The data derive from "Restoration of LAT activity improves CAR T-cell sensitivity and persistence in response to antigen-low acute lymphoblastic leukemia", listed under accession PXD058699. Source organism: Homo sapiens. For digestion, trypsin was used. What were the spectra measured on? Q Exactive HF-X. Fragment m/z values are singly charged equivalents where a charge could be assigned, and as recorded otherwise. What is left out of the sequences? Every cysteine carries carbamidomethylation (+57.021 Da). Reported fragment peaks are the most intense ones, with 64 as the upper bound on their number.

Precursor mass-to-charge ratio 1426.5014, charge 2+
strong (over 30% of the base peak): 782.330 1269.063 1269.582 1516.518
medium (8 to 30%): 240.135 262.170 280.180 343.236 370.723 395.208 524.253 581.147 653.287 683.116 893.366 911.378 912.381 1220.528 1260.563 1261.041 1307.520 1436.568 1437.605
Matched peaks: 280.18 -> y2, 395.21 -> y3, 524.25 -> y4, 653.29 -> y5, 782.33 -> y6, 911.38 -> y7, 1516.52 -> b13, 262.17 -> y2-H2O, 893.37 -> y7-H2O, 240.14 -> b3-H3PO4, 912.38 -> y7 M+1
Candidate sequences:
1) VS[Phospho]ALEEDM[Oxidation]DDVESS[Phospho]EEEEEEDEK[Label:2H(4)] [0.30]
2) VS[Phospho]ALEEDM[Oxidation]DDVES[Phospho]SEEEEEEDEK[Label:2H(4)] [0.30]
3) VSALEEDM[Oxidation]DDVES[Phospho]S[Phospho]EEEEEEDEK[Label:2H(4)] [0.25]
Localization is not certain.
From protein: Pre-mRNA-splicing factor 38A (PRPF38A, Q8NAV1)
Measured neutral mass: 2850.988 Da